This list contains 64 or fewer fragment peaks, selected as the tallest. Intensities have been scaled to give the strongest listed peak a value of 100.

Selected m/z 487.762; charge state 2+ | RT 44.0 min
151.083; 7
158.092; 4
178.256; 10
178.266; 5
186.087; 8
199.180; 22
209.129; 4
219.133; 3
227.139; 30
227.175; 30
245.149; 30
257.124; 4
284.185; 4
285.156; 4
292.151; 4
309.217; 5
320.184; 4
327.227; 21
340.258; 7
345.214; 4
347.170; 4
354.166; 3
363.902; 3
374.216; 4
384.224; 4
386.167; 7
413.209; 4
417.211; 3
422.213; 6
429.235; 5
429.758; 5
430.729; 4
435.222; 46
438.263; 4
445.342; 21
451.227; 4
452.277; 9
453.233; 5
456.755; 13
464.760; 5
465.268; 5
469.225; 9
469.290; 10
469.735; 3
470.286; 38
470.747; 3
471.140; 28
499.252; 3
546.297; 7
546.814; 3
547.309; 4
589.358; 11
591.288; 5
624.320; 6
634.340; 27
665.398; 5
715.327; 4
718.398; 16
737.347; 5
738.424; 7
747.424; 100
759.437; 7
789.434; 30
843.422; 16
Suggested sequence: NAAEITDKL
Reliability: almost certain, 99%
Next best: none found
Calculated monoisotopic mass: 973.5080 Da
Bond coverage: 6 of 8
Measured neutral mass: 973.509 Da
Residues the ladder does not order: N1-A2, T6-D7
Interpreted peaks: 789.434 (y7); 843.422 (b8); 718.398 (y6); 589.358 (y5); 186.087 (b2); 386.167 (b4); 422.213 (b8²⁺); 158.092 (a2); 715.327 (b7); 413.209 (b8-H2O²⁺); 257.124 (b3); 499.252 (b5)

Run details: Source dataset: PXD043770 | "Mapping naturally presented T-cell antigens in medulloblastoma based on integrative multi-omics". The sample comes from Homo sapiens. Conditions of this sample: material: brain tumor tissue; clinical group: medulloblastoma; extract: HLA class I immunoprecipitation (W6/32). Digestion protocol: none (no protease). Precursors were fragmented using CID; instrument: Orbitrap Fusion Lumos.